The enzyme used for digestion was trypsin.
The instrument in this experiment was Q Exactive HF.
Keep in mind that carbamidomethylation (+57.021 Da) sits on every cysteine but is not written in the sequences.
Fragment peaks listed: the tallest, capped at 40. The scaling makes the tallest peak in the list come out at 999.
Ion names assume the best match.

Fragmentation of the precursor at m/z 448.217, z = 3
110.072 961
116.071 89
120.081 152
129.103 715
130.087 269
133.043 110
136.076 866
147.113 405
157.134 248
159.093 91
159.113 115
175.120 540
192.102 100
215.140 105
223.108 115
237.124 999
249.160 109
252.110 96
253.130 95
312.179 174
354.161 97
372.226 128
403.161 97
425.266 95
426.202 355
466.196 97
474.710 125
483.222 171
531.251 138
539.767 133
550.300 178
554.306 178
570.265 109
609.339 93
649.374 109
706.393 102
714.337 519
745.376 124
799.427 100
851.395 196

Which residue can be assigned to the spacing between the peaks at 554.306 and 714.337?
The gap equals 160.031 and corresponds to cysteine (C) with carbamidomethylation, which has a residue mass of 160.031.

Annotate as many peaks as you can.
y1 +R	175.120
y2 +H	312.179
y3 +L	425.266
y4 +E	554.306
y5 +C	714.337
y6 +H	851.395
y6^2+	426.202
y7^2+ +N	483.222
y8^2+ +L	539.767
y7-NH3^2+	474.710
y8-NH3^2+	531.251
a2	237.124
internal NH	252.110
immonium H	110.072
immonium C(cam)	133.043
immonium Y	136.076

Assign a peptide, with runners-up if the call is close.
TYLNHCELHR
Confidence: 99%